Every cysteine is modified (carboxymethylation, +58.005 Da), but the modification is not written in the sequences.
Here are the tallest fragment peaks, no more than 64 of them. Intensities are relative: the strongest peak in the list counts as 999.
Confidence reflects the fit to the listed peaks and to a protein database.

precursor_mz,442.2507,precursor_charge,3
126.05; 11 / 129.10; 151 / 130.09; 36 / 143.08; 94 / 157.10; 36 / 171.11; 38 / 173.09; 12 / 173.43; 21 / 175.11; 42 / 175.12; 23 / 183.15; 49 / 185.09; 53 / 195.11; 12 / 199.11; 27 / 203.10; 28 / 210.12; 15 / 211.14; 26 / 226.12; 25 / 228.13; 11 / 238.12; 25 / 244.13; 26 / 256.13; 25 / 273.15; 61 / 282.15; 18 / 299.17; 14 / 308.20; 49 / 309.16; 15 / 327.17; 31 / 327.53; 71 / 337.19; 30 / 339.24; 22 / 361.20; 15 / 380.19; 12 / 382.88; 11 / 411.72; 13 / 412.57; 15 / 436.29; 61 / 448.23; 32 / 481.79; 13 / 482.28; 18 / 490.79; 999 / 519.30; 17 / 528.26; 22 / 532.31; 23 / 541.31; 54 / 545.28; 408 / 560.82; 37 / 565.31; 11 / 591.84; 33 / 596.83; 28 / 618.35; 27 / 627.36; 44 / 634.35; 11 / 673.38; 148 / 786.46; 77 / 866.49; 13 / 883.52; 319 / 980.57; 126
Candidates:
  AATTPPIKPSWR - 99%
PTMs: none; Elemental formula: C61H97N17O16; Precursor error: +0.3 ppm; Matched intensity: 85%; Backbone bonds with an ion: 11 of 11; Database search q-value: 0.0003; Order not shown by the fragments: none
Fragment ions:
490.79	y8 2+
545.28	y4
883.52	y7
673.38	y5
980.57	y8
143.08	b2
786.46	y6
273.15	y4 2+
436.29	internal-PPIK
541.31	y9 2+
185.09	internal-PS
308.20	internal-PPI
183.15	internal-PI-CO
627.36	y11 2+
175.11	internal-TT-CO
171.11	internal-TP-CO
157.10	internal-PS-CO
591.84	y10 2+
448.23	y3
327.17	b4-H2O
337.19	y5 2+
203.10	internal-TT
199.11	internal-TP
618.35	y11-H2O 2+
244.13	b3
211.14	internal-PI
226.12	b3-H2O
532.31	y9-H2O 2+
175.12	y1
528.26	y4-NH3
339.24	internal-PIK
482.28	y8-NH3 2+
361.20	y2
481.79	y8-H2O 2+
866.49	y7-NH3
195.11	internal-PP
173.09	internal-AT
634.35	b7-H2O

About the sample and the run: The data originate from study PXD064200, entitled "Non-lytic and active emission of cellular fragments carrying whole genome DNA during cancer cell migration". The specimen is from Mus musculus. Peptides were generated by digestion with trypsin. Acquisition instrument: Orbitrap Fusion.